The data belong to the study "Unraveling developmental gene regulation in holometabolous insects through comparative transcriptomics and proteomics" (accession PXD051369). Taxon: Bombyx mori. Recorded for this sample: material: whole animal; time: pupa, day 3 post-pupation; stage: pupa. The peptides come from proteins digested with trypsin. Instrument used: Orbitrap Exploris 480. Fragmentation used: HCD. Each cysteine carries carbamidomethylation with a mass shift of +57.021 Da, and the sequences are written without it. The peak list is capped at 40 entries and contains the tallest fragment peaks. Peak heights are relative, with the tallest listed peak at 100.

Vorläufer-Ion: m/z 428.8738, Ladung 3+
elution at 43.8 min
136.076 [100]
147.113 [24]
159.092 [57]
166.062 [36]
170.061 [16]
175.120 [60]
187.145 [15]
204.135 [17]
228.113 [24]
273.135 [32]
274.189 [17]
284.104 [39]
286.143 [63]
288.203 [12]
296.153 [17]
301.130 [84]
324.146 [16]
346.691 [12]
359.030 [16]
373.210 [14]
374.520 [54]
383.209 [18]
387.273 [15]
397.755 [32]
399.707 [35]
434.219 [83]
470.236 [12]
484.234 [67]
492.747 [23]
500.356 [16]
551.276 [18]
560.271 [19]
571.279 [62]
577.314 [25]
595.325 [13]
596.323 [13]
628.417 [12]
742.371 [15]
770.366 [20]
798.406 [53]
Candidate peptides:
1) YHWGGIHCVR (prob. 0.99)
PTMs: only the fixed ones | Error: +1.1 ppm | Backbone bonds with an ion: 7 of 9 | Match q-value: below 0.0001 | Neutral mass: 1283.600 Da | Residues whose order the peaks leave open: G4-I6
Peak annotations: Imm-Y = 136.08, Imm-W = 159.09, y1 = 175.12, a2 = 273.14, y2 = 274.19, y4++ = 286.14, HW-CO internal = 296.15, b2 = 301.13, HW internal = 324.15, y9+++ = 374.52, y7++ = 399.71, y3 = 434.22, y8-NH3++ = 484.23, y8++ = 492.75, y4 = 571.28, y7 = 798.41
Likely co-fragmented peptide: NNQLVIR, 2+, precursor 428.75. Ions: y2 = 288.20, y3 = 387.27, b4 = 470.24, y4 = 500.36, y5 = 628.42